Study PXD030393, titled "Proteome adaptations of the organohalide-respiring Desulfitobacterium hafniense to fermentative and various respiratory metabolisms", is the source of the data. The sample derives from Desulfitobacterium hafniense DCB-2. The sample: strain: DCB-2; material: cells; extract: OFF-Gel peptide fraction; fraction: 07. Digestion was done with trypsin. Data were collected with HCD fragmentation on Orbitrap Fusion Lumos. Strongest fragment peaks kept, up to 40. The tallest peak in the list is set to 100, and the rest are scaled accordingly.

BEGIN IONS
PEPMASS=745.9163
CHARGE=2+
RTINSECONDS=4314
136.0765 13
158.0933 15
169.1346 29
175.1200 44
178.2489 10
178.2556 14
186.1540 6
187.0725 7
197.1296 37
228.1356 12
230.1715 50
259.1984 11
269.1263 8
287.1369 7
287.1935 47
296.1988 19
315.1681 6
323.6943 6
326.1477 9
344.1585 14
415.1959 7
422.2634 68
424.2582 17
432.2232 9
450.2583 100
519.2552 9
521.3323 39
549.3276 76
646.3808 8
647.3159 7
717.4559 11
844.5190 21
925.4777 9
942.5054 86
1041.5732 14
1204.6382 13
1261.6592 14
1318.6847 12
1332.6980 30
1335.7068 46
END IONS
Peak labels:
175.1200  y1+ +R
432.2232  y4+ +AGE
519.2552  y5+ +S
647.3159  y6+ +Q
942.5054  y9+ +PVV
1041.5732  y10+ +V
1204.6382  y11+ +Y
287.1935  b1+ +(tmt)-G
450.2583  b2+ +Y
549.3276  b3+ +V
646.3808  b4+ +P
844.5190  b6+ +VV
158.0933  y1-NH3+
287.1369  y2-NH3+
344.1585  y3-NH3+
415.1959  y4-NH3+
925.4777  y9-NH3+
259.1984  a1+
422.2634  a2+
521.3323  a3+
169.1346  int(VP-CO)
187.0725  int(GE)
197.1296  int(VP)
228.1356  int(VQ)
296.1988  int(VPV)
315.1681  int(VQS)
424.2582  int(PVVQ)
136.0765  imm(Y)
230.1715  whole tag
Assignment: (tmt)-GYVPVVQSAGER
Estimated probability: 0.99
Alternatives: none
Mods: a TMT 6/10/11-plex tag on the N-terminus
Formula: C63[13C]4H108N17[15N]O20
Theoretical neutral mass: 1489.8092 Da
Explained intensity: 83%
Bond coverage: 8 of 11
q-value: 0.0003
Species: Desulfitobacterium hafniense
Measured neutral mass: 1489.818 Da
Order taken from the database: A9-E11